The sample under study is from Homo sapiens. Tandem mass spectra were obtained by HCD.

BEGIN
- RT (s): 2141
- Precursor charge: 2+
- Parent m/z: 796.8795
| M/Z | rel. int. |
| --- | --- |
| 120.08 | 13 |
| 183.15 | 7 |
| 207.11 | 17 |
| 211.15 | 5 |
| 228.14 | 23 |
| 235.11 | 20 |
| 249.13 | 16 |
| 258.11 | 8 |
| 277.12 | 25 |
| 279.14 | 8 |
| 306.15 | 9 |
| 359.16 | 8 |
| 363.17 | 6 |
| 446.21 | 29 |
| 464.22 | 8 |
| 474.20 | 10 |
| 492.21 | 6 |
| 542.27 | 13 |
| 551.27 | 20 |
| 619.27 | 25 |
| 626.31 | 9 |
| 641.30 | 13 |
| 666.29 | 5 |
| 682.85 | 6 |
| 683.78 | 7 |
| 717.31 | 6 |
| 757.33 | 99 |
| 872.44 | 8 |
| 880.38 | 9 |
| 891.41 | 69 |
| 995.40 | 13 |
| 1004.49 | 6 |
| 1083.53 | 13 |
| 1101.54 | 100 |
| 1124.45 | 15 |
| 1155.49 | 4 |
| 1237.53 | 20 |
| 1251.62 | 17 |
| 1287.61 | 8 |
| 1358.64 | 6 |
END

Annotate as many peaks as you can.
666.29 y6; 891.41 y8 +PQ; 446.21 y8^2; 1004.49 y9 +L; 1101.54 y10 +P; 1287.61 y12 +GE; 1358.64 y13 +A; 235.11 b2 +SF; 306.15 b3 +A; 363.17 b4 +G; 492.21 b5 +E; 1083.53 y10-H2O; 542.27 y10-H2O^2; 474.20 b5-H2O; 207.11 a2; 464.22 a5; 183.15 int. PL-CO; 211.15 int. PL; 258.11 int. AGE; 120.08 imm F

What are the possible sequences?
{"SFAGEPLPQN(deam)SSMAR": "98%"}

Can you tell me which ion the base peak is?
m/z 1101.54 is identified as y10, representing the last 10 residues (PLPQNSSMAR), charge 1+.

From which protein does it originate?
Amine oxidase [copper-containing] 3 (AOC3, Q16853), residues 609 to 623.

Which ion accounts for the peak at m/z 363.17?
The peak at m/z 363.17 belongs to b4, i.e. the first 4 residues (SFAG), charge 1+.

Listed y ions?
y6, y8, y9, y10, y12 and y13.